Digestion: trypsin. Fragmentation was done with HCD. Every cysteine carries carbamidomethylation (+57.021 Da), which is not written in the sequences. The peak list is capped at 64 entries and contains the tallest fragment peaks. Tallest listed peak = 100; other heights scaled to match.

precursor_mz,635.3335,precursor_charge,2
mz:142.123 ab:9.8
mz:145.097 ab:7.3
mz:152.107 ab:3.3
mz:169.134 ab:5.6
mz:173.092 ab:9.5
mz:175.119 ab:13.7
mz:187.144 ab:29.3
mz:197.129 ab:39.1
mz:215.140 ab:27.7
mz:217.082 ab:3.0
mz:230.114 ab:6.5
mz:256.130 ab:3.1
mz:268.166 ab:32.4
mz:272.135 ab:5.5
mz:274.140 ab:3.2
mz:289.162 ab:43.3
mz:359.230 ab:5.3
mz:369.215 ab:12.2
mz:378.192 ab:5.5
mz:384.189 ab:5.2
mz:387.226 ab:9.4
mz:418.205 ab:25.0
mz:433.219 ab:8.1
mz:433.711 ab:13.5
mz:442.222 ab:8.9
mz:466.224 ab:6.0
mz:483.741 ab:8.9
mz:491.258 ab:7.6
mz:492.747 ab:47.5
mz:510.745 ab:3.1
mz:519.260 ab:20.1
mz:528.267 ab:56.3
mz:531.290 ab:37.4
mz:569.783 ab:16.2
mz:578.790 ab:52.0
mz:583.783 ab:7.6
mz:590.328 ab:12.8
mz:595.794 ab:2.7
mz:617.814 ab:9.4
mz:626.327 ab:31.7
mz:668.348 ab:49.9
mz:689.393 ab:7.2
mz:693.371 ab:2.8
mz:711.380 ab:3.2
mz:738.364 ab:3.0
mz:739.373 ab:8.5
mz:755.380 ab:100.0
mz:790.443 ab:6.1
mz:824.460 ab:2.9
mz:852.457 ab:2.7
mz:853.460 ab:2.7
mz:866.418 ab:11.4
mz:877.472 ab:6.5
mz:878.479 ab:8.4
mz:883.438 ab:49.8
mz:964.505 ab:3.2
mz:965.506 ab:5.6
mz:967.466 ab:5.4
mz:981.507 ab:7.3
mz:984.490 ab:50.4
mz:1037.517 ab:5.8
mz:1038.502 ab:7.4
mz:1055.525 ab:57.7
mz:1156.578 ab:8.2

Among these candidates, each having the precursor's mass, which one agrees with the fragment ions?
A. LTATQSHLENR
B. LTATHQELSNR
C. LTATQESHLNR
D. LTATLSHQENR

A, LTATQSHLENR.

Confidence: 99%
What each peak is:
755.38  y6
1055.53  y9
528.27  y9(2+)
578.79  y10(2+)
984.49  y8
668.35  y5
883.44  y7
492.75  y8(2+)
289.16  y2
197.13  b2-18
531.29  y4
268.17  b3-18
626.33  prec-18(2+)
187.14  a2
215.14  b2
418.21  y3
519.26  y9-18(2+)
569.78  y10-18(2+)
175.12  y1
433.71  y7-17(2+)
369.22  b4-18
866.42  y7-17
173.09  int(TA)
387.23  b4
442.22  y7(2+)
483.74  y8-18(2+)
739.37  b7
1156.58  y10
433.22  y7-18(2+)
491.26  b9(2+)
1038.50  y9-17
981.51  b9
145.10  int(TA-28)
230.11  int(TQ)
1037.52  y9-18
378.19  y6(2+)
272.14  y2-17
967.47  y8-17
359.23  a4
274.14  int(TAT)
711.38  a7
256.13  int(TAT-18)
824.46  a8
853.46  b8 iso1
852.46  b8